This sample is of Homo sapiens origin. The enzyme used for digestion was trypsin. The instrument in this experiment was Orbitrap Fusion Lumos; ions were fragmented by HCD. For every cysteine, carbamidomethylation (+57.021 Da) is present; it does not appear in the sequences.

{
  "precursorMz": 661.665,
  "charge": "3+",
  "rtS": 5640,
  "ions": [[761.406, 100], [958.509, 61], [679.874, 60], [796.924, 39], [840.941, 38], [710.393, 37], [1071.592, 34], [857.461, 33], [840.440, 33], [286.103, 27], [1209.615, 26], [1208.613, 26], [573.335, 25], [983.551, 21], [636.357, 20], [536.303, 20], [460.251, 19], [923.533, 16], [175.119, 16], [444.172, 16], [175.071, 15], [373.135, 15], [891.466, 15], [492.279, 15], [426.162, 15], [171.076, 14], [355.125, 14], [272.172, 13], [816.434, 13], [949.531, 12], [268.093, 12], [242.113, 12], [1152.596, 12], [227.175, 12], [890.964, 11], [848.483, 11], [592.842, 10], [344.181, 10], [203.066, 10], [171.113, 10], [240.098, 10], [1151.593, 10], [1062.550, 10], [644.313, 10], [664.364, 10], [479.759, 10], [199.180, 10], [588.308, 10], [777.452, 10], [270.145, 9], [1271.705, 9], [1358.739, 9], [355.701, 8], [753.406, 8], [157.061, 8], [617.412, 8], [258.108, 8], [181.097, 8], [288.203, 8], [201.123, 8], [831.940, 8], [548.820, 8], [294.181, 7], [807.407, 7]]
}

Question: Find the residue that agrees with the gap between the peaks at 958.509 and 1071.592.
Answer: Gap: 113.083 | Match: leucine or isoleucine (L/I) | Residue mass: 113.084

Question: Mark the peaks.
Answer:
175.119: y1
272.172: y2
460.251: y4
573.335: y5
710.393: y6
355.701: y6^2
857.461: y7
958.509: y8
479.759: y8^2
1071.592: y9
536.303: y9^2
592.842: y10^2
1271.705: y11
636.357: y11^2
1358.739: y12
679.874: y12^2
761.406: y13^2
796.924: y14^2
840.440: y15^2
890.964: y16^2
203.066: b2
286.103: b3-H2O
373.135: b4-H2O
444.172: b5-H2O
175.071: a2
199.180: LL-CO internal
201.123: SL internal
227.175: LL internal
840.941: y15^2 13C
891.466: y16^2 13C

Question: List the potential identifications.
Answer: DSTSAYSSLLTFHLSTPR 0.99

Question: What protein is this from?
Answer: Inhibin beta E chain (INHBE, P58166), residues 100 to 117.

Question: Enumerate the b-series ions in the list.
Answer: b2.